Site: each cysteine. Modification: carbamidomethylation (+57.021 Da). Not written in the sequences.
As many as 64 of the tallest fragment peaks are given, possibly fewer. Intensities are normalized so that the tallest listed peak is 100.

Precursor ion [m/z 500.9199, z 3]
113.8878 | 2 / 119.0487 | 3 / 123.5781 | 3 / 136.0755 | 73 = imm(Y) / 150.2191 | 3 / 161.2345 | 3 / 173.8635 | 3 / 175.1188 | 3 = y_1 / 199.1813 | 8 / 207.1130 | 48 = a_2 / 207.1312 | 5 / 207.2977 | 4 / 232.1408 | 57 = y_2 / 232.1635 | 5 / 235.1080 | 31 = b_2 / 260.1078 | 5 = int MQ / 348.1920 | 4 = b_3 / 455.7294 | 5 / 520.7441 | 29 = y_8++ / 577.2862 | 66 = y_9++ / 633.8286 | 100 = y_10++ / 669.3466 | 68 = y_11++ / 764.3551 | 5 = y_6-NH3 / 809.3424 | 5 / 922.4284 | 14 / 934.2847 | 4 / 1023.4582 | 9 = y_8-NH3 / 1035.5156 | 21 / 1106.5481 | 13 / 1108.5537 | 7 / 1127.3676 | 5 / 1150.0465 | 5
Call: YAILMQMRFDGR
Conf.: confident
PTMs: none | Formula: C66H105N19O17S2 | Precursor mass error: +0.1 ppm | Explained intensity: 81% | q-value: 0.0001 | Protein match: U8 snoRNA-decapping enzyme (NUDT16, Q96DE0) | Protein positions: 43-54 | Neutral mass: 1499.738 Da

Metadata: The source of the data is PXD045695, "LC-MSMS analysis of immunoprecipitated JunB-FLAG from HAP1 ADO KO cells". The sample was prepared from Homo sapiens. The sample: strain: HAP1; material: cells; genotype: ADO knockout, transfected with JUNB-FLAG plasmid; health: chronic myelogenous leukemia derived cell line; treatment: non-targeting control siRNA; dose: 25 nM siRNA; medium: IMDM; extract: JUNB-FLAG immunoprecipitation (Flag-Trap), Arg-C digest. Spectra from Orbitrap Eclipse, fragmentation method HCD.